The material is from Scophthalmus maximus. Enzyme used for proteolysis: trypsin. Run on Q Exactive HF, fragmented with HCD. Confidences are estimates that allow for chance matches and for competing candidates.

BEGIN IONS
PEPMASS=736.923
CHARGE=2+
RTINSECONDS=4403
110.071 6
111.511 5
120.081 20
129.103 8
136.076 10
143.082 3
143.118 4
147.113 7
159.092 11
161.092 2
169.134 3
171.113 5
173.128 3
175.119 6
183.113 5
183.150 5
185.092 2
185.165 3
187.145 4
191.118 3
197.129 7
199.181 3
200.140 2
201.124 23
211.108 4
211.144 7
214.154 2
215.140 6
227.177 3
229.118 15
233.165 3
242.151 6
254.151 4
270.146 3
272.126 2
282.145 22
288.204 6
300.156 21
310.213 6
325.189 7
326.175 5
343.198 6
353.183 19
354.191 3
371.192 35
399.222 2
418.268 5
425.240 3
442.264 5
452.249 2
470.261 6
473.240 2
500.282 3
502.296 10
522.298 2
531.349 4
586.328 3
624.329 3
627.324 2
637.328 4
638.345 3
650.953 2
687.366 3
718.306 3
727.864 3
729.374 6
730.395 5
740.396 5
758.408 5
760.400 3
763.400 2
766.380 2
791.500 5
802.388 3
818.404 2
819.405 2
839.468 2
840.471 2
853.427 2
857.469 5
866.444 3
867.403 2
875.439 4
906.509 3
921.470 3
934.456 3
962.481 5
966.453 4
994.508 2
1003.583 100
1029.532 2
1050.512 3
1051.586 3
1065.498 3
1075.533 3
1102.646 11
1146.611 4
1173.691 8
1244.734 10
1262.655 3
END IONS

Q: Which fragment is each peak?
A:
147.113 y1
418.268 y4
531.349 y5
791.500 y7
1003.583 y9
502.296 y9 2+
1102.646 y10
1173.691 y11
1244.734 y12
229.118 b2
300.156 b3
371.192 b4
470.261 b5
129.103 y1-H2O
211.108 b2-H2O
282.145 b3-H2O
353.183 b4-H2O
452.249 b5-H2O
201.124 a2
343.198 a4
442.264 a5
143.082 internal-AA
143.118 internal-VA-CO
169.134 internal-VP-CO
171.113 internal-VA
187.145 internal-LT-CO
197.129 internal-VP
215.140 internal-LT
242.151 internal-VAA
425.240 internal-VPDL
473.240 internal-PDLF
586.328 internal-PDLFL
120.081 Imm-F

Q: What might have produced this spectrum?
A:
#1 EVAAVPDLFLTAVK 0.99

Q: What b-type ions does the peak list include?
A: b2, b3, b4 and b5.

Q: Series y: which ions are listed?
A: y1, y4, y5, y7, y9, y10, y11 and y12.

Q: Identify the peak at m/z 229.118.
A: m/z 229.118 is assigned as b2, that is, the first 2 residues (EV), charge 1+.